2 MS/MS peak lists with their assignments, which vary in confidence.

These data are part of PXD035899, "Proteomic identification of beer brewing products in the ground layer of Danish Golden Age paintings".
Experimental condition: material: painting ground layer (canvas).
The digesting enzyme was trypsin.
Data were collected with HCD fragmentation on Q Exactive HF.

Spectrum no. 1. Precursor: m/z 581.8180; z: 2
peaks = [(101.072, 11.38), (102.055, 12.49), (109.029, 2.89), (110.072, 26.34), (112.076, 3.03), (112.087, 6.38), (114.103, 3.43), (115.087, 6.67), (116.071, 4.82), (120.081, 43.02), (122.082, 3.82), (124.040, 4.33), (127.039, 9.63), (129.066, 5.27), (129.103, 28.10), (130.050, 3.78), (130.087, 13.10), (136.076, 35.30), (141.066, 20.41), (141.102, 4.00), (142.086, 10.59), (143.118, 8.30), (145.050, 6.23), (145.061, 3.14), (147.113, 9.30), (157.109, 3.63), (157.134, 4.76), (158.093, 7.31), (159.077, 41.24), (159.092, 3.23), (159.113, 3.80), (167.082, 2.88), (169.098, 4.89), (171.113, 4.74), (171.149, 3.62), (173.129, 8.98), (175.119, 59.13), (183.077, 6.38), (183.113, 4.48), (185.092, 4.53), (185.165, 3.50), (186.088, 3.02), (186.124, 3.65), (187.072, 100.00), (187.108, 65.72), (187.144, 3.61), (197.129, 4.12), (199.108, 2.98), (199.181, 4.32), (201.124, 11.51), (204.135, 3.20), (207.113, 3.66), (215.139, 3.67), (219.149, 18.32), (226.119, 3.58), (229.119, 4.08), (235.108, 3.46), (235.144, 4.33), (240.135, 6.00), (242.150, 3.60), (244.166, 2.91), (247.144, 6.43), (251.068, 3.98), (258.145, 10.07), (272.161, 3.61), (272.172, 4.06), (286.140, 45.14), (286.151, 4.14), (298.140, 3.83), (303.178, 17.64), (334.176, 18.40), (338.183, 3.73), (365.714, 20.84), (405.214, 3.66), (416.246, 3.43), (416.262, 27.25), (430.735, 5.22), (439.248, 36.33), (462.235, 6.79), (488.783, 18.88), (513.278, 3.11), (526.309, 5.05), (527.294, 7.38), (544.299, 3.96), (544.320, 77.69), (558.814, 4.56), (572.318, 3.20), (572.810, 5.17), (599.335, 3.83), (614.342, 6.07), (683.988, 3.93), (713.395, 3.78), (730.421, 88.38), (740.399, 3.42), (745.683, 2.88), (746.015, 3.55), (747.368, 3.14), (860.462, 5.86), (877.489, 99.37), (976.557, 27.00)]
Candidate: GEVFK(cm)QLQR [75%] or something else [25%]
Interpreted peaks:
ion	m/z
imm(Q)	101.07
imm(E)	102.06
imm(R-NH3)	112.09
imm(F)	120.08
y1-H2O	157.11
y1-NH3	158.09
a2	159.08
y1	175.12
b2	187.07
internal EV-CO	201.12
internal VF-CO	219.15
internal EV	229.12
internal QL	242.15
internal VF	247.14
a3	258.15
b3	286.14
y2-NH3	286.15
y2	303.18
internal FK(cm)	334.18
y5++	365.71
y3	416.26
y6++	439.25
internal FK(cm)Q	462.24
y7++	488.78
y4-H2O	526.31
y4-NH3	527.29
y8-H2O++	544.30
y4	544.32
precursor-H2O++	572.81
y5-NH3	713.40
y5	730.42
b6	747.37
y6	877.49
y7	976.56

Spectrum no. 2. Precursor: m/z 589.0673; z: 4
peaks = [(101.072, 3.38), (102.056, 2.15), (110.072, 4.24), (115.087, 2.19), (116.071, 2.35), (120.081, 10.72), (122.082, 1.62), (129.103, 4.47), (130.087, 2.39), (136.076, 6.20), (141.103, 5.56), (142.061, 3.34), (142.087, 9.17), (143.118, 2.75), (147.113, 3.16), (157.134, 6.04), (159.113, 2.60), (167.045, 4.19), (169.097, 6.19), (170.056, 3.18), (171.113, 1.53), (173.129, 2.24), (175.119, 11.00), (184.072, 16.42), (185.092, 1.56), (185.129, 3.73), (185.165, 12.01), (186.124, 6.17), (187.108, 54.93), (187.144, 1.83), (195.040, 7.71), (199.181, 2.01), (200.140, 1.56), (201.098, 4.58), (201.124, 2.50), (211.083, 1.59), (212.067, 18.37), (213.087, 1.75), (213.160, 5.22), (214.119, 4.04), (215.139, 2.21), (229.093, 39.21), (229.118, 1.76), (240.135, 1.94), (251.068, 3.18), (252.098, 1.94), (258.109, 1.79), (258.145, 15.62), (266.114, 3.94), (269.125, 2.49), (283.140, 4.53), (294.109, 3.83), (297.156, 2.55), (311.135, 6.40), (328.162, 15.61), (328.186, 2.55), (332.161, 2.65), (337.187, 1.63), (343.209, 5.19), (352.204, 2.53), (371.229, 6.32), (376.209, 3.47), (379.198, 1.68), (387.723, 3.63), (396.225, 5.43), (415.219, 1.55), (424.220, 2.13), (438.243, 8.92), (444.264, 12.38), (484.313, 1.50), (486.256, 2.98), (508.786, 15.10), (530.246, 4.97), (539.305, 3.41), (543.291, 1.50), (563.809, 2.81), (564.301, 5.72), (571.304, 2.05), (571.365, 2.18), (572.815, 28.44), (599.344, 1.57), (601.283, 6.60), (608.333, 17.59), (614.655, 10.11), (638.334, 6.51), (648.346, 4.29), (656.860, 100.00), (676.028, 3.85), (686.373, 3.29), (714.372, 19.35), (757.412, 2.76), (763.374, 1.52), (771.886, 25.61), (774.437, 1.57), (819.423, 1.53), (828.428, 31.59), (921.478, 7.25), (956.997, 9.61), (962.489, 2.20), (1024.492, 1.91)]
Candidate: NNVIAK(cm)LDDPAQELAFGRPAR [75%] or something else [25%]
Interpreted peaks:
ion	m/z
imm(Q)	101.07
imm(E)	102.06
imm(F)	120.08
internal PA-CO	141.10
internal IA-CO	157.13
internal PA	169.10
y1	175.12
internal DP-CO	185.09
internal IA	185.13
internal VI-CO	185.17
internal NV-CO	186.12
a2	201.10
internal LD-CO	201.12
b2-H2O	211.08
b2-NH3	212.07
internal DP	213.09
internal VI	213.16
internal NV	214.12
b2	229.09
internal LD	229.12
internal QE	258.11
internal AK(cm)	258.15
internal PAQ	297.16
b3-NH3	311.14
b3	328.16
y3	343.21
y6++	352.20
internal IAK(cm)	371.23
y7++	387.72
internal K(cm)LD	415.22
b4-NH3	424.22
y12+++	438.24
y8++	444.26
internal IAK(cm)L	484.31
internal AK(cm)LD	486.26
y9++	508.79
internal K(cm)LDD	530.25
y5-NH3	539.31
y10-H2O++	563.81
y10-NH3++	564.30
y10++	572.82
y11++	608.33
y16+++	614.66
y17+++	638.33
y12-NH3++	648.35
y12++	656.86
y18+++	676.03
y6-NH3	686.37
y13++	714.37
y7-NH3	757.41
y14-NH3++	763.37
y14++	771.89
y7	774.44
y15-H2O++	819.42
y15++	828.43
y16++	921.48
y17++	957.00
b9-NH3	1024.49